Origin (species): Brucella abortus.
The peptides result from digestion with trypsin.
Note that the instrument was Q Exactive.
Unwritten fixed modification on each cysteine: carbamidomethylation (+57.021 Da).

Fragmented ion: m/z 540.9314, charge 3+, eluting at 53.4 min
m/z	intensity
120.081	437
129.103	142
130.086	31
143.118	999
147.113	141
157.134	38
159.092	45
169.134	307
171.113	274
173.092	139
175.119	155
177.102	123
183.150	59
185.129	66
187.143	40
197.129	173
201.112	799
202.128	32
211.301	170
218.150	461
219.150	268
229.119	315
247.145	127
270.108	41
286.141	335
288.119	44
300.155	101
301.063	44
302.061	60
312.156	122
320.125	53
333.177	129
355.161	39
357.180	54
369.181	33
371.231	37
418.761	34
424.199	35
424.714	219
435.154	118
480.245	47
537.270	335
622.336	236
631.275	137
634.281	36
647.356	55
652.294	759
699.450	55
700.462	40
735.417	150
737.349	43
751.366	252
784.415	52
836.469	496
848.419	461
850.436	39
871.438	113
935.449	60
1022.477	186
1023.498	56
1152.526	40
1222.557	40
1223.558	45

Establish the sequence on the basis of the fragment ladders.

Precursor record: m/z 540.9314 | charge 3+ | neutral mass 1619.772 Da.

y series, C-terminal end first, starting from the mass of water plus a proton (19.018):
y1 147.113: +128.095 = K
y2 218.150: +71.037 = A
y3 333.177: +115.027 = D
y4 480.245: +147.068 = F
y5 537.270: +57.025 = G
y6 652.294: +115.024 = D
y7 751.366: +99.072 = V
y8 848.419: +97.053 = P
y9 935.449: +87.030 = S
y10 1022.477: +87.028 = S
y12 1222.557: +200.080 = possibly A + E
Mass difference, last y ion to MH+: 398.22 = a stretch of undetermined residues

b ions, from the N-terminus, starting at a proton (1.007):
b2 171.113: +170.106 = possibly A + V, or G + L/I
b3 286.141: +115.028 = D

From b 286.141, y 1222.557 and the neutral mass: 113.09 = L/I

Together the steps give (170.106 Da)DL(200.080 Da)SSPVDGFDAK, with each open stretch written as its mass. Each L may be isoleucine.

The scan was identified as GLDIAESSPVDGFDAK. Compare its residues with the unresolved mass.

GL accounts for the 170.106 gap (calc. 170.106).
AE accounts for the 200.080 gap (calc. 200.080).
Whole peptide: calculated 1619.768 Da, measured 1619.772.

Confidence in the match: secure, 99%
Peak annotations:
ion	m/z
a2	143.118
y6	652.294
y8	848.419
y2	218.150
imm F	120.081
b3	286.141
y5	537.270
internal-LD	229.119
internal-PV-CO	169.134
b2	171.113
y7	751.366
y8²⁺	424.714
y10	1022.477
internal-PV	197.129
y1-H2O	129.103
y1	147.113
internal-PVDGFD	631.275
y3	333.177
internal-PVD	312.156
internal-DGFD	435.154
internal-DIA	300.155
internal-IA	185.129
y9	935.449
internal-DGF	320.125
y4	480.245
y12+i	1223.558
internal-AES	288.119
internal-AES-H2O	270.108
y12	1222.557
internal-IA-CO	157.134
y6-H2O	634.281
y1-NH3	130.086